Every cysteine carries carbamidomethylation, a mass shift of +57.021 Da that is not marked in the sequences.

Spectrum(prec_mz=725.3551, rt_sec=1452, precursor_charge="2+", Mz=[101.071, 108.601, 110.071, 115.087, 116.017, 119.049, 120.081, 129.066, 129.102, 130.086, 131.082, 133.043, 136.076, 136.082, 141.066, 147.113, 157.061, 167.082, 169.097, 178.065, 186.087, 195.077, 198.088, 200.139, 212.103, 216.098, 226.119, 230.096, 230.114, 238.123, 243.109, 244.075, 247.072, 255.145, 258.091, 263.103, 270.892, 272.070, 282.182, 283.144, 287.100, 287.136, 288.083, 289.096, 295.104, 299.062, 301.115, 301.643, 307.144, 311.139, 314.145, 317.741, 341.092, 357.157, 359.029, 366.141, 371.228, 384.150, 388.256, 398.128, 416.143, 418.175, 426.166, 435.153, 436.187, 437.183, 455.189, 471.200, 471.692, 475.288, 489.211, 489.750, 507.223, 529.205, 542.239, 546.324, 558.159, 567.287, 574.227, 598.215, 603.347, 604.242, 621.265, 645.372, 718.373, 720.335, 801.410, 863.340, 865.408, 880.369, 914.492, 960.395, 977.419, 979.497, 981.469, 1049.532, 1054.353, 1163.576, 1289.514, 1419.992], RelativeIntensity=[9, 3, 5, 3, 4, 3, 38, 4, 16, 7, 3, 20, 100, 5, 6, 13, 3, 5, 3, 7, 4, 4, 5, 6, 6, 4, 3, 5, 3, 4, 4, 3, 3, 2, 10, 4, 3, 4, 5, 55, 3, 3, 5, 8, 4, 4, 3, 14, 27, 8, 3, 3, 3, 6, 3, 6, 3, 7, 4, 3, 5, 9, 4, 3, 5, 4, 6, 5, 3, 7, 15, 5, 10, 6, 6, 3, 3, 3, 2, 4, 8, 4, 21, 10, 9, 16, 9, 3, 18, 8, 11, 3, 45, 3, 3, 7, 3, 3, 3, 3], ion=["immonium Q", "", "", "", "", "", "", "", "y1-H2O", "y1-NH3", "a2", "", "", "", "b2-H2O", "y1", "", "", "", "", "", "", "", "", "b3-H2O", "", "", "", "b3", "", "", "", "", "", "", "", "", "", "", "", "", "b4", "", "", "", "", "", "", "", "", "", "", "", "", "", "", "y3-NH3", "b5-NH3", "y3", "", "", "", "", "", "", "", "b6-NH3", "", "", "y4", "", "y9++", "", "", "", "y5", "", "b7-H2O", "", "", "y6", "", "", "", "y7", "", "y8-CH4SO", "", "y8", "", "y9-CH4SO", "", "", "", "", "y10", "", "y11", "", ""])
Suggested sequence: GTAGNALM[+15.9949]DGASQLK
Posterior probability: 99%
Modified residues: oxidation on M8; Elemental formula: C58H100N18O23S; Monoisotopic mass: 1448.6929 Da; Precursor error: +1.9 ppm; Backbone bonds with an ion: 11 of 14; Neutral mass: 1448.696 Da; Order taken from the database: G1-A3, Q13-L14

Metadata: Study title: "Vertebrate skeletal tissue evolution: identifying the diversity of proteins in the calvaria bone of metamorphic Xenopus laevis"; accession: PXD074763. organism=Xenopus laevis. Experimental condition: material: calvaria bone (frontoparietal); time: stage NF60 (metamorphic tadpole). Enzyme used for proteolysis: trypsin. Which instrument and fragmentation? Q Exactive HF-X and HCD.